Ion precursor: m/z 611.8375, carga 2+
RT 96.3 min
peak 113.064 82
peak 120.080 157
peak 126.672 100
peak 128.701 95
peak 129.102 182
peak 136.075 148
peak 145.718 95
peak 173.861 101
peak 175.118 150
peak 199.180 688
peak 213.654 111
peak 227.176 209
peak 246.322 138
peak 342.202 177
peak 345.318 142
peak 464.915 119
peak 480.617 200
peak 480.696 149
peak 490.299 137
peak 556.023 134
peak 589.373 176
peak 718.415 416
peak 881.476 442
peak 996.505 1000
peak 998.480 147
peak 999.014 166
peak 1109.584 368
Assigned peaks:
136.08,imm(Y)
175.12,y(1)
199.18,a(2)
227.18,b(2)
342.20,b(3)
490.30,y(4)
589.37,y(5)
718.42,y(6)
881.48,y(7)
996.51,y(8)
1109.58,y(9)
Top hit: ILDYEVTLTR
Match probability: 99%
Mods: none
Calculated mass: 1221.6605 Da
Explained intensity: 65%
Bonds covered: 7 of 9
Precursor neutral mass: 1221.660 Da

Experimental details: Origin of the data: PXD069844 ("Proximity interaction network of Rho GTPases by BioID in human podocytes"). Source species: Homo sapiens. BioID proximity labelling in immortalized human podocytes with BirA-tagged RhoA, Rac1 and Cdc42 baits. Baits cover wild-type, nucleotide-free and constitutively active forms to map interactors of each nucleotide state. The sample: material: immortalized podocytes, streptavidin pulldown. The proteins were cleaved with trypsin. Measurements were performed with Orbitrap Fusion as the instrument.